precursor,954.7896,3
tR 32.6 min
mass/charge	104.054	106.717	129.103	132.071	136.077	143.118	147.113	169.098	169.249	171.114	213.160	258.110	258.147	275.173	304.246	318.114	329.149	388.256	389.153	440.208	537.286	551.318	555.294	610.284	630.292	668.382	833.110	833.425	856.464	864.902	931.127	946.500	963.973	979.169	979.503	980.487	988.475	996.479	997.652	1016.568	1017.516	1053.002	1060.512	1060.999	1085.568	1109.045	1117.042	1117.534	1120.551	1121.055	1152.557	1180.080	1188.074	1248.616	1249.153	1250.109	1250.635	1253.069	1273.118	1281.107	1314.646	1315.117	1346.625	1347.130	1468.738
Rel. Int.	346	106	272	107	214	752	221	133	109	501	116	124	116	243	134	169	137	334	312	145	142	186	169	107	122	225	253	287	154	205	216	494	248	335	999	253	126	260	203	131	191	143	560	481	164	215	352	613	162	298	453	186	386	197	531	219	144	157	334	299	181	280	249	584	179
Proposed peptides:
  AVMGEAALEYVRPNM[+15.9949]GGEDFSAYLQK [90%]
Calculated mass: 2861.3364 Da; Matched intensity: 45%; Bonds covered: 11 of 25; Taxon: Acididesulfobacillus acetoxydans; Measured neutral mass: 2861.347 Da; Residues the ladder does not order: A1-V2, G4-E5, L8-V11, R12-D19, F20-A22
Explained peaks: 147.11 [y1]; 275.17 [y2]; 388.26 [y3]; 551.32 [y4]; 856.46 [y7]; 864.90 [y15++]; 1117.04 [y19++]; 1152.56 [y20++]; 1188.07 [y21++]; 1281.11 [y23++]; 1346.63 [y24++]; 171.11 [b2]; 630.29 [b7]; 129.10 [y1-H2O]; 258.15 [y2-NH3]; 1120.55 [y20-CH4SO++]; 143.12 [a2]; 258.11 [internal GEA]; 318.11 [internal MGE]; 329.15 [internal GEAA]; 389.15 [internal MGEA]; 104.05 [immonium M]; 136.08 [immonium Y]; 1117.53 [y19++ 13C]; 1121.06 [y20-CH4SO++ 13C]; 1347.13 [y24++ 13C]

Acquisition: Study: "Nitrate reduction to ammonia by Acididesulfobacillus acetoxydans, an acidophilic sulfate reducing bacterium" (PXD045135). Taxon: Acididesulfobacillus acetoxydans. Recorded for this sample: strain: DSM 29876; material: cells; medium: anoxic basal medium with glycerol and yeast extract; time: mid-exponential phase; treatment: nitrate as electron acceptor (20 mM nitrate). Proteins were digested with trypsin. Fragmentation: HCD; instrument: Orbitrap Exploris 480.